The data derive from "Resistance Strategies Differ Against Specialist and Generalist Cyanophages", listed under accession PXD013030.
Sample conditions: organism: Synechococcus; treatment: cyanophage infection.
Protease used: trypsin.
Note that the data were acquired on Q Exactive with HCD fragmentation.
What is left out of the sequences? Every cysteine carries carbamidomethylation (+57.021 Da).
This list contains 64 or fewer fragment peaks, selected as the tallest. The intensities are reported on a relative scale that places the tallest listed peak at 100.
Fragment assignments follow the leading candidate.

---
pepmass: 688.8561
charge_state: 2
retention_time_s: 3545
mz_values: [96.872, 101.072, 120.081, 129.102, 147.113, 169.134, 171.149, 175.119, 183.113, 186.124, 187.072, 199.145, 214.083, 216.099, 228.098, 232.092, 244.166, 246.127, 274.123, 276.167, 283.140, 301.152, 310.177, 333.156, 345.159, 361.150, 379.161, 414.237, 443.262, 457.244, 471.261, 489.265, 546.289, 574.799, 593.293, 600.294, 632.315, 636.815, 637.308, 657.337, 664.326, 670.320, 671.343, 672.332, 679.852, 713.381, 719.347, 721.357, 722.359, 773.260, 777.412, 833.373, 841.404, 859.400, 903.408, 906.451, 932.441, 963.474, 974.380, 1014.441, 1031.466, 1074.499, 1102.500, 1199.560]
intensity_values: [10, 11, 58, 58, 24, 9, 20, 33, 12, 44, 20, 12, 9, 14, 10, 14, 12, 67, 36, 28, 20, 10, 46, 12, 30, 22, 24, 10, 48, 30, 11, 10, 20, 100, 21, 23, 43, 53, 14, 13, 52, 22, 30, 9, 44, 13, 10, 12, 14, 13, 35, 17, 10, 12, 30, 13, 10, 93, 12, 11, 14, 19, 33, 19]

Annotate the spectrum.
- 175.119: y1
- 276.167: y2
- 301.152: int(DGK)
- 414.237: b4
- 443.262: a5
- 471.261: b5
- 546.289: y10^2
- 574.799: y11^2
- 593.293: y5
- 600.294: b6
- 632.315: y12^2
- 664.326: y6
- 679.852: precursor-H2O^2
- 713.381: b7
- 777.412: y7
- 906.451: y8
- 963.474: y9

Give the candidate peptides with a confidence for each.
IDGKGEIATSETR [0.99]

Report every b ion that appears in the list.
b4, b5, b6 and b7.

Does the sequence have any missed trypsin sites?
1, located after K4.

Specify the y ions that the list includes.
y1, y2, y5, y6, y7, y8, y9, y10, y11 and y12.

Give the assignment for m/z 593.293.
m/z 593.293 is y5: the last 5 residues (TSETR), charge 1+.